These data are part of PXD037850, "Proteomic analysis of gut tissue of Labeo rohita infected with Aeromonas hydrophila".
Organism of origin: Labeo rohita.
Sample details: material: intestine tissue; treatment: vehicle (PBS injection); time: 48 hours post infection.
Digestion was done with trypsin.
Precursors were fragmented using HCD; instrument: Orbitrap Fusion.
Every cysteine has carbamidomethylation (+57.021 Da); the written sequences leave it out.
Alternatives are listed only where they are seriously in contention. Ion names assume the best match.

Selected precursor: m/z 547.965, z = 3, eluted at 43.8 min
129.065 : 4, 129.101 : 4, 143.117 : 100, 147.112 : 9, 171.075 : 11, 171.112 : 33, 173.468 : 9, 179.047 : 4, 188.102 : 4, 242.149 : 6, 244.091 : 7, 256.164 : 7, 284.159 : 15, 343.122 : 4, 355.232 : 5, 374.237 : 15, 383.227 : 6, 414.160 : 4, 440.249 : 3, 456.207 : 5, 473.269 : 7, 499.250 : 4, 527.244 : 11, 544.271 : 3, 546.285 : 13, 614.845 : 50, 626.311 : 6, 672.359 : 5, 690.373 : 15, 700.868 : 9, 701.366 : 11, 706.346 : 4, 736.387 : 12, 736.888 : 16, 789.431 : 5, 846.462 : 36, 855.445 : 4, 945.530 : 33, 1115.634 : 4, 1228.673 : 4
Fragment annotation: 147.112: y1 +K, 1228.673: y10, 614.845: y10++, 672.359: y11++ +D, 700.868: y12++ +G, 242.149: b2 +QL, 129.101: y1-H2O, 626.311: b6-NH3, 701.366: y12++ iso1
Suggested sequence: QLGDTKHFCPVVLK, 90%
Molecular formula: C74H120N20O20S
Monoisotopic mass: 1640.8708 Da
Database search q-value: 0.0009